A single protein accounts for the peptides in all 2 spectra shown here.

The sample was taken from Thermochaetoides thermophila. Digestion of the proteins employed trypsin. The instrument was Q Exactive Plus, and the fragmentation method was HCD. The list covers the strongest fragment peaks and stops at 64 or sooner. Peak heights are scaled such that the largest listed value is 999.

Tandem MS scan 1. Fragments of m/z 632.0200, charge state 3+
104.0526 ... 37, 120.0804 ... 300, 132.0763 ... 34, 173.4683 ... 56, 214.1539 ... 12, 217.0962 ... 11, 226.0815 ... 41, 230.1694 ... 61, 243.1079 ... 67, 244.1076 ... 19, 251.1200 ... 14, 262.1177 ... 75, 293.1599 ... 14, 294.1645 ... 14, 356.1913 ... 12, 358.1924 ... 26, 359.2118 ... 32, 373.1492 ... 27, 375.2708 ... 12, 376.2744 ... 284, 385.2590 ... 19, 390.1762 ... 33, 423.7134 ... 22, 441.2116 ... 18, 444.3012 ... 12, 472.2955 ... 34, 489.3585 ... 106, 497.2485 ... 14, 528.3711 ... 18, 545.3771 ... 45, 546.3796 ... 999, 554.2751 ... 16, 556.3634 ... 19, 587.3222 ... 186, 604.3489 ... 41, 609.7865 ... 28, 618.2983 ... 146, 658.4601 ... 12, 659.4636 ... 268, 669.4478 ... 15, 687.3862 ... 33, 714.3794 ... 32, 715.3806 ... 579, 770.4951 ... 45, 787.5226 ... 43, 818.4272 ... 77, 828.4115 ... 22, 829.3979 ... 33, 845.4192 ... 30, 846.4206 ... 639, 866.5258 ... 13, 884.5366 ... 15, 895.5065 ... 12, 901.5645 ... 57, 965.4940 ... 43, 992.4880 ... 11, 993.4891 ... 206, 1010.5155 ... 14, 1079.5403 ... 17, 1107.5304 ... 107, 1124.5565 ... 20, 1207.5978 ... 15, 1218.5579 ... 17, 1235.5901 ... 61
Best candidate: (tmt)-EIDQMFNQIGIK(tmt)
Confidence: confident
Matched peaks: {"immonium M": 104.0526, "immonium F": 120.0804, "tag ion": 230.1694, "int(NQ)": 243.1079, "int(FN)": 262.1177, "int(NQI)": 356.1913, "b1": 359.2118, "y1": 376.2744, "int(FNQ)": 390.1762, "a2": 444.3012, "b2": 472.2955, "y2": 489.3585, "y3-H2O": 528.3711, "y3": 546.3796, "b3": 587.3222, "y4": 659.4636, "a4": 687.3862, "b4": 715.3806, "y5-NH3": 770.4951, "y5": 787.5226, "a5": 818.4272, "b5-H2O": 828.4115, "b5-NH3": 829.3979, "b5": 846.4206, "y6-NH3": 884.5366, "y6": 901.5645, "a6": 965.4940, "b6": 993.4891, "a7": 1079.5403, "b7": 1107.5304, "a8": 1207.5978, "b8-NH3": 1218.5579, "b8": 1235.5901}

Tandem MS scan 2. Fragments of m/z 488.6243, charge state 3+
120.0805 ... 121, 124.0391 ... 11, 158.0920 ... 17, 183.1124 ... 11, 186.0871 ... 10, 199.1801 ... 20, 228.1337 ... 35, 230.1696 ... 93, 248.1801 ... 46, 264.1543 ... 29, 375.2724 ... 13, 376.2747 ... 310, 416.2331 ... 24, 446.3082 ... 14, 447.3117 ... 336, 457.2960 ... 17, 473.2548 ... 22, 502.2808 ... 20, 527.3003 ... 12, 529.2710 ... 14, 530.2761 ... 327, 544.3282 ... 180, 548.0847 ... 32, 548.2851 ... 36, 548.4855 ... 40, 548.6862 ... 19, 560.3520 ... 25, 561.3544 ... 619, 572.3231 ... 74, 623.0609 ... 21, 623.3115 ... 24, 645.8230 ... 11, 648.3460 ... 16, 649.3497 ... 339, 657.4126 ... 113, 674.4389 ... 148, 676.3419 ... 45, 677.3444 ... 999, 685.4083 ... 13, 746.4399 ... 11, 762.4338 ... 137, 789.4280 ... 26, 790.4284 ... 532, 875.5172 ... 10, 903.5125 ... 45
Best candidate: (tmt)-GEGGFLLNAK(tmt)
Confidence: confident
Matched peaks: {"immonium F": 120.0805, "int(NA-CO)": 158.0920, "int(NA)": 186.0871, "int(LN)": 228.1337, "tag ion": 230.1696, "y1": 376.2747, "b2": 416.2331, "y2": 447.3117, "b3": 473.2548, "a4": 502.2808, "b4": 530.2761, "y3-NH3": 544.3282, "y3": 561.3544, "a5": 649.3497, "y4-NH3": 657.4126, "y4": 674.4389, "b5": 677.3444, "a6": 762.4338, "b6": 790.4284, "a7": 875.5172, "b7": 903.5125}

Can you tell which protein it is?
Succinate dehydrogenase [ubiquinone] flavoprotein subunit, mitochondrial (CTHT_0057970, G0SCP6, Chaetomium thermophilum).

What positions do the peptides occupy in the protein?
GEGGFLLNAK (314-323), EIDQMFNQIGIK (543-554).

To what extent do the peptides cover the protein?
That is 22 of 649 residues, so 3%.